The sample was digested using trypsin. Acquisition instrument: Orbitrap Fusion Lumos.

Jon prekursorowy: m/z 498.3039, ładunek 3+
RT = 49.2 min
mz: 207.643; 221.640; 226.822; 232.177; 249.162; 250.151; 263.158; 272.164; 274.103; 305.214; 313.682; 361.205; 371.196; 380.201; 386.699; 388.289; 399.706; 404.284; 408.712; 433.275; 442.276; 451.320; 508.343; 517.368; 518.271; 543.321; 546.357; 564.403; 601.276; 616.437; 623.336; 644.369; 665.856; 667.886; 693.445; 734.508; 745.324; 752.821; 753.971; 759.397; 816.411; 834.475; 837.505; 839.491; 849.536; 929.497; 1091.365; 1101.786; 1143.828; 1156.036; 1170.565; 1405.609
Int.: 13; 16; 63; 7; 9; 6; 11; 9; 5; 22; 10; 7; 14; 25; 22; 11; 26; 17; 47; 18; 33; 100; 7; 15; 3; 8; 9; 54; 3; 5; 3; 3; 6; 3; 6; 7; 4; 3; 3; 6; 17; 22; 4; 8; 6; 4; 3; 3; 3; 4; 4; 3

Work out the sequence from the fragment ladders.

Precursor m/z 498.3039 at 3+ works out to 1491.890 Da neutral mass.

Stepping through the y ions from the C-terminus, beginning from water plus a proton (19.018):
y1 451.320: +432.302 = K(+304.21)
y2 564.403: +113.083 = L/I
y4 734.508: +170.105 = maybe A + V, or G + L/I; order not shown
y5 849.536: +115.028 = D
From: last y ion; to: whole peptide (MH+); difference: 643.36 = a stretch of undetermined residues

b ladder, read from the N-terminal end, beginning with a proton (1.007):
b1 442.276: +441.269 = H with the terminal +304.21
b2 543.321: +101.045 = T
b3 644.369: +101.048 = T
b4 759.397: +115.028 = D
b5 816.411: +57.014 = G
b6 929.497: +113.086 = L/I
Subtract the last b ion from the whole peptide (MH+, less water): 545.39 = maybe K(+304.21) + L/I; order not shown

For the matched peptide, [TMTpro]-HTTDGLLK[TMTpro], the calculated mass is 1491.891 Da. The masses do not tell L from I, so that choice is not read from the ladders.

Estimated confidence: 0.99
Interpreted peaks: b1++ at 221.64, b2-H2O++ at 263.16, b2++ at 272.16, internal-TDG at 274.10, intact tag at 305.21, b3-H2O++ at 313.68, b4-H2O++ at 371.20, b4++ at 380.20, b5-H2O++ at 399.71, b5++ at 408.71, b1 at 442.28, y1 at 451.32, b2 at 543.32, y2 at 564.40, b3 at 644.37, y4 at 734.51, b4 at 759.40, b5 at 816.41, y5 at 849.54, b6 at 929.50